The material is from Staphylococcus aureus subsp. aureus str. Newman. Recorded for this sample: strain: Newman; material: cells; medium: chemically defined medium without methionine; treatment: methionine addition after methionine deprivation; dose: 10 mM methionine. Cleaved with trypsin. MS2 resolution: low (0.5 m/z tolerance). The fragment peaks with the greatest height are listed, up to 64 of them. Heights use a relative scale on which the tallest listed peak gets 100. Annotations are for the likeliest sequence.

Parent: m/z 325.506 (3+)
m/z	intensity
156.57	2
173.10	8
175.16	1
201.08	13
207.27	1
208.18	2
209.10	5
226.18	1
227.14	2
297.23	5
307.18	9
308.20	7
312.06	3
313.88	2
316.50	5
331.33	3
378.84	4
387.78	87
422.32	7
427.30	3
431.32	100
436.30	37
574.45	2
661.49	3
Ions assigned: y1+ = 175.16; y2+ = 312.06; y3+ = 427.30; y4+ = 574.45; y5+ = 661.49; y5++ = 331.33; y6++ = 387.78; y7++ = 431.32; y6-H2O++ = 378.84; y7-H2O++ = 422.32; a2+ = 173.10; b2+ or b4++ = 201.08
Proposed peptide: LSLSFDHR
Confidence: confident
Modifications: none
Molecular formula: C43H67N13O13
Theoretical neutral mass: 973.4981 Da